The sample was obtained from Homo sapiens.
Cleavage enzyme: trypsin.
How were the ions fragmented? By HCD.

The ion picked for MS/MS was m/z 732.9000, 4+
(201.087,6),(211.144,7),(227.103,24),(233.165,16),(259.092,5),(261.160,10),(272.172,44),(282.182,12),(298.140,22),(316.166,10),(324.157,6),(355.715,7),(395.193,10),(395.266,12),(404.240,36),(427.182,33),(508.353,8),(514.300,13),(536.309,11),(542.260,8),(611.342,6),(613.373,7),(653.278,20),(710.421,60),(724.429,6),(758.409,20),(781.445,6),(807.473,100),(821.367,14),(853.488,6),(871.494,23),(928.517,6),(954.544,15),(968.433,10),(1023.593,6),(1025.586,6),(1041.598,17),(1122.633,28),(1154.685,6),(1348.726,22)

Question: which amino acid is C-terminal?
Arginine (R)

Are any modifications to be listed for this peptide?
No, nothing to report.

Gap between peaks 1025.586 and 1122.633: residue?
gap=97.047; residue=proline (P); residue mass=97.053

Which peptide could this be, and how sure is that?
LFTDPLALLGLPAEEPEPAFPPVLEPR [99%]

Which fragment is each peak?
201.09 [internal-AE], 211.14 [internal-PL], 227.10 [internal-EP], 233.17 [a2], 259.09 [internal-EE], 261.16 [b2], 272.17 [y2], 282.18 [internal-PLA], 298.14 [internal-PAE], 316.17 [internal-PAF], 324.16 [internal-PEP], 355.72 [y6++], 395.19 [internal-PEPA], 395.27 [internal-PLAL], 404.24 [y7++], 427.18 [internal-PAEE], 508.35 [internal-PLALL], 514.30 [y4], 536.31 [internal-PPVLE], 542.26 [internal-PEPAF], 613.37 [y5], 653.28 [internal-PAEEPE], 710.42 [y6], 758.41 [b7], 807.47 [y7], 853.49 [b8-H2O], 871.49 [b8], 954.54 [y8], 1023.59 [b10-H2O], 1025.59 [y9], 1041.60 [b10], 1122.63 [y10], 1154.69 [b11], 1348.73 [y12]

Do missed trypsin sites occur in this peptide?
It has none.